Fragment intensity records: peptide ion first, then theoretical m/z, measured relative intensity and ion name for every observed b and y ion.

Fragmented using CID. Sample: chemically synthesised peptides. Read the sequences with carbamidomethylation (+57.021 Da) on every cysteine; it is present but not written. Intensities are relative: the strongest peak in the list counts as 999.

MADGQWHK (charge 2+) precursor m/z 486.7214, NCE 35
[147.113, 90] [y1]
[203.085, 260] [b2]
[284.172, 130] [y2]
[318.112, 230] [b3]
[328.169, 190] [y5++]
[375.133, 80] [b4]
[385.683, 549] [y6++]
[413.669, 90] [b7++]
[421.201, 549] [y7++]
[470.251, 400] [y3]
[503.192, 50] [b5]
[598.310, 80] [y4]
[655.331, 539] [y5]
[689.271, 30] [b6]
[770.358, 999] [y6]
[826.330, 400] [b7]
[841.395, 549] [y7]

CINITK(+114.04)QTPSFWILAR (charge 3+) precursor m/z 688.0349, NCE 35
[246.156, 290] [y2]
[274.122, 140] [b2]
[329.705, 30] [y5++]
[359.240, 120] [y3]
[388.165, 230] [b3]
[403.240, 20] [y6++]
[422.721, 20] [b6++]
[446.756, 30] [y7++]
[472.324, 360] [y4]
[486.750, 100] [b7++]
[495.282, 889] [y8++]
[501.249, 260] [b4]
[537.274, 420] [b8++]
[545.806, 220] [y9++]
[585.800, 160] [b9++]
[602.297, 180] [b5]
[609.835, 70] [y10++]
[629.316, 80] [b10++]
[658.404, 280] [y5]
[702.851, 30] [b11++]
[730.904, 250] [y11++]
[781.428, 350] [y12++]
[795.890, 50] [b12++]
[805.472, 190] [y6]
[837.970, 240] [y13++]
[844.435, 120] [b6]
[852.432, 30] [b13++]
[892.504, 140] [y7]
[894.991, 999] [y14++]
[908.974, 80] [b14++]
[944.493, 60] [b15++]
[951.533, 30] [y15++]
[972.493, 140] [b7]
[989.557, 999] [y8]
[1073.541, 260] [b8]
[1090.604, 110] [y9]
[1218.663, 20] [y10]

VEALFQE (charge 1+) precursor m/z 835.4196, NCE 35
[276.119, 220] [y2]
[300.155, 90] [b3]
[413.239, 130] [b4]
[423.187, 390] [y3]
[536.271, 170] [y4]
[560.308, 599] [b5]
[607.309, 340] [y5]
[688.366, 999] [b6]

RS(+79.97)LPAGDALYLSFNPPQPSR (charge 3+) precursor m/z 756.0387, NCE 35
[244.135, 20] [y4++]
[262.151, 20] [y2]
[292.661, 20] [y5++]
[324.107, 10] [b2]
[341.188, 370] [y6++]
[359.204, 420] [y3]
[389.168, 20] [b7++]
[398.209, 40] [y7++]
[424.687, 20] [b8++]
[437.191, 20] [b3]
[471.743, 20] [y8++]
[481.229, 50] [b9++]
[487.262, 30] [y4]
[515.259, 30] [y9++]
[534.244, 20] [b4]
[562.760, 170] [b10++]
[571.801, 40] [y10++]
[584.315, 160] [y5]
[605.281, 70] [b5]
[619.302, 180] [b11++]
[653.333, 200] [y11++]
[662.302, 230] [b6]
[681.368, 999] [y6]
[709.875, 60] [y12++]
[736.353, 80] [b13++]
[777.329, 40] [b7]
[793.374, 390] [b14++]
[795.411, 340] [y7]
[831.418, 20] [y15++]
[841.901, 90] [b15++]
[848.366, 70] [b8]
[866.936, 20] [y16++]
[890.427, 30] [b16++]
[915.463, 20] [y17++]
[942.479, 120] [y8]
[954.456, 360] [b17++]
[961.450, 160] [b9]
[972.005, 10] [y18++]
[1002.983, 40] [b18++]
[1029.511, 170] [y9]
[1046.499, 30] [b19++]
[1055.504, 20] [y19++]
[1124.514, 120] [b10]
[1142.595, 40] [y10]
[1237.598, 80] [b11]
[1305.659, 10] [y11]
[1471.698, 20] [b13]
[1585.741, 100] [b14]

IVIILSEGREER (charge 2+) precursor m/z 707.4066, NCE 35
[213.160, 104] [b2]
[304.162, 520] [y2]
[326.244, 302] [b3]
[431.704, 73] [y7++]
[433.204, 73] [y3]
[439.328, 156] [b4]
[488.246, 62] [y8++]
[491.308, 21] [b9++]
[544.788, 83] [y9++]
[552.412, 52] [b5]
[555.830, 114] [b10++]
[589.305, 31] [y4]
[601.330, 281] [y10++]
[620.351, 52] [b11++]
[639.444, 42] [b6]
[646.327, 281] [y5]
[650.865, 62] [y11++]
[768.487, 21] [b7]
[775.369, 42] [y6]
[825.508, 42] [b8]
[862.401, 146] [y7]
[975.485, 114] [y8]
[981.609, 83] [b9]
[1088.569, 83] [y9]
[1110.652, 999] [b10]
[1201.654, 31] [y10]
[1239.694, 500] [b11]

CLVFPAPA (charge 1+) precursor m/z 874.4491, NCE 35
[258.145, 10] [y3]
[274.122, 30] [b2]
[355.198, 470] [y4]
[373.190, 250] [b3]
[502.266, 450] [y5]
[520.259, 300] [b4]
[601.334, 70] [y6]
[617.312, 70] [b5]
[688.349, 999] [b6]
[785.401, 60] [b7]

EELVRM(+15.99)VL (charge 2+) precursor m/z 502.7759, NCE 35
[231.170, 95] [y2]
[259.092, 111] [b2]
[372.177, 79] [b3]
[373.733, 127] [y6++]
[387.694, 63] [b6++]
[437.229, 523] [b7++]
[438.255, 285] [y7++]
[471.245, 143] [b4]
[534.307, 999] [y4]
[627.346, 32] [b5]
[633.375, 285] [y5]
[746.459, 222] [y6]
[774.381, 79] [b6]
[873.450, 95] [b7]

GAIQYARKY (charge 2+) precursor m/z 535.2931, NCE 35
[182.081, 30] [y1]
[242.150, 270] [b3]
[310.176, 80] [y2]
[350.692, 20] [y5++]
[370.208, 50] [b4]
[380.709, 100] [b7++]
[414.722, 150] [y6++]
[444.756, 40] [b8++]
[466.277, 130] [y3]
[471.264, 809] [y7++]
[506.782, 110] [y8++]
[604.309, 50] [b6]
[700.378, 999] [y5]
[760.410, 230] [b7]
[828.436, 629] [y6]
[888.505, 90] [b8]
[941.520, 60] [y7]